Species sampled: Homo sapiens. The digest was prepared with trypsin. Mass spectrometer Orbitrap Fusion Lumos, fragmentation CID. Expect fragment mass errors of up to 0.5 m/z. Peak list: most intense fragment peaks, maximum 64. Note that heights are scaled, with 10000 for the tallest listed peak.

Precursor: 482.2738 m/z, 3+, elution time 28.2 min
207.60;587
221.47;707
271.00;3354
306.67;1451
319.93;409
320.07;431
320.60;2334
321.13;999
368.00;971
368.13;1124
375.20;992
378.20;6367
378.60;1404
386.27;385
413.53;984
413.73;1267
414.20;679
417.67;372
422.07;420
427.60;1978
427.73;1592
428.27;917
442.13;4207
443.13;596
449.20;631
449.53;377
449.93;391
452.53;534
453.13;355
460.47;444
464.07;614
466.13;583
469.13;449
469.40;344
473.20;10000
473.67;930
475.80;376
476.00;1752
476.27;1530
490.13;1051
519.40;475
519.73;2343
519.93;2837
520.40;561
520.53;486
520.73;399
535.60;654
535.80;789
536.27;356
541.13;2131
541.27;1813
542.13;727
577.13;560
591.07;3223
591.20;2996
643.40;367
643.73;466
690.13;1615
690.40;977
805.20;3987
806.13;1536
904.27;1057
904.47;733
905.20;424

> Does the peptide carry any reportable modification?
Yes, as follows: a TMTpro tag on the N-terminus.

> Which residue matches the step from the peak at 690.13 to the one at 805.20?
It works out to 115.07, which fits aspartate (D) (residue mass 115.03).

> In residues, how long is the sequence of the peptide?
Peptide length = 10 residues.

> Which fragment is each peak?
y3 +TVR	375.20
y4 +D	490.13
y5 +T	591.07
y6 +V	690.13
y7 +D	805.20
y8 +V	904.27
y8 2+	452.53
b1 +(+304.21)-H	442.13
b2 +V	541.13
b2 2+	271.00
b3 2+ +V	320.60
b4 2+ +D	378.20
b5 2+ +V	427.60
b7 2+ +TD	535.80
p-H2O 3+	476.27
b1 isotope	443.13
y7 isotope	806.13

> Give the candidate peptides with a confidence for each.
(+304.21)-HVVDVTDTVR, 99%

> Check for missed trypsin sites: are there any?
None were missed.

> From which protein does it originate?
DNA (cytosine-5)-methyltransferase 3-like (DNMT3L, Q9UJW3), residues 220 to 229.

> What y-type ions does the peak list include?
y3, y4, y5, y6, y7 and y8.